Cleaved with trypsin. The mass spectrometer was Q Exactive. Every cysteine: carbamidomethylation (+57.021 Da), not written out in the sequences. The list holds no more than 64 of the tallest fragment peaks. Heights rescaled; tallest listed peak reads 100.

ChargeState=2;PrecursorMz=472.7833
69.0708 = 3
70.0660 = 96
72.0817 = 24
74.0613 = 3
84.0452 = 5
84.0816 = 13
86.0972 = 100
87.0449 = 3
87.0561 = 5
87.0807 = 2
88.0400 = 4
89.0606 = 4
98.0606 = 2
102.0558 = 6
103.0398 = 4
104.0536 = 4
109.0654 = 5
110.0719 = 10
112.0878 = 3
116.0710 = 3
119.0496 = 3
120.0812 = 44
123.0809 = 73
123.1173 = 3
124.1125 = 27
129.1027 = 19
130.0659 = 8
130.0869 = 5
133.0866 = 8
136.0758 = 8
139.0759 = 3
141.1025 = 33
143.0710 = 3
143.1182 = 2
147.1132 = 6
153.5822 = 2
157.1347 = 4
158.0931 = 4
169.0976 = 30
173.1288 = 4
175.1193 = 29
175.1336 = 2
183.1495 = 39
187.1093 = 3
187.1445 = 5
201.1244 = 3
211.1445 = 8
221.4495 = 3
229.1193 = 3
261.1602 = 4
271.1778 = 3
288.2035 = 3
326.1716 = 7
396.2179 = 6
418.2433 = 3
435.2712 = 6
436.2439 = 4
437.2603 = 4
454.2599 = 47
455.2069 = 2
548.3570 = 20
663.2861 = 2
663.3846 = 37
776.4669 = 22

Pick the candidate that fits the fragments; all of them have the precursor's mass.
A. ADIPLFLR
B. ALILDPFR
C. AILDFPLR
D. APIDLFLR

D, that is, APIDLFLR.

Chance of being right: 0.99
Interpreted peaks: 86.0972 immonium L/I; 70.0660 immonium P; 120.0812 immonium F; 183.1495 internal PI-CO; 663.3846 y5; 141.1025 a2; 169.0976 b2; 175.1193 y1; 776.4669 y6; 548.3570 y4; 211.1445 internal PI; 326.1716 internal PID; 435.2712 y3; 88.0400 immonium D; 261.1602 internal LF; 158.0931 y1-NH3; 437.2603 y7++; 112.0878 immonium R-NH3; 271.1778 y2-NH3; 201.1244 internal ID-CO; 288.2035 y2; 229.1193 internal ID; 418.2433 y3-NH3